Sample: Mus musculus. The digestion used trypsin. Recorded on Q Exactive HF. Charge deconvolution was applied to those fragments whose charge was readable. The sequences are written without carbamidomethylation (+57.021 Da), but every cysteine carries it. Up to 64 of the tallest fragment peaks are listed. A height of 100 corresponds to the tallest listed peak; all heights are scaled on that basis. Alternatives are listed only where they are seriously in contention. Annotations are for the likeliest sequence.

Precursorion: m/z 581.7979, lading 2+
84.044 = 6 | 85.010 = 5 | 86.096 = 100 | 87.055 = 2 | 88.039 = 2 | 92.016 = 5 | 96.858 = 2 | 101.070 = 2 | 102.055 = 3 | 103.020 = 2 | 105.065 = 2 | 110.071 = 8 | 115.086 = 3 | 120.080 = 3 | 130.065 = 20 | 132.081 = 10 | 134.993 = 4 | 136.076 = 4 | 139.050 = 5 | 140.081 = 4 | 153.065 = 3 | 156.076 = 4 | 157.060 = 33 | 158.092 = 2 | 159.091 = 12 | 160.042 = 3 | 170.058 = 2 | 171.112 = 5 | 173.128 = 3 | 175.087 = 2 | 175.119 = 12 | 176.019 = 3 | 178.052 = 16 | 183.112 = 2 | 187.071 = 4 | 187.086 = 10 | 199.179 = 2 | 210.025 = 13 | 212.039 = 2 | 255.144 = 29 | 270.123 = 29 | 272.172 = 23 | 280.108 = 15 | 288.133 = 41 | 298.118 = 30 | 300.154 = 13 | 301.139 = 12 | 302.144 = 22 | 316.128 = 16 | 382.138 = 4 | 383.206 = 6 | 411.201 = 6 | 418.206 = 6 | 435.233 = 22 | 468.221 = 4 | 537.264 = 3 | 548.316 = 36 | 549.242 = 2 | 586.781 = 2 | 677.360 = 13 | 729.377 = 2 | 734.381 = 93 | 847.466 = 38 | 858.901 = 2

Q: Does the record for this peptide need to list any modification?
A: Nope.

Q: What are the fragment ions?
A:
y1	175.119
y2	272.172
y3	435.233
y4	548.316
y5	677.360
y6	734.381
y7	847.466
b2	316.128
y1-17	158.092
y2-17	255.144
y3-17	418.206
b2-18	298.118
b3-18	411.201
b4-18	468.221
a1	102.055
a2	288.133
int. IG	171.112
int. GE	187.071
int. IGE	300.154
imm E-18	84.044
imm L/I	86.096
imm Y	136.076
imm W	159.091

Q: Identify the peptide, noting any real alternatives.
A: EWIGEIYPR
Conf.: 99%
Could also be: n/a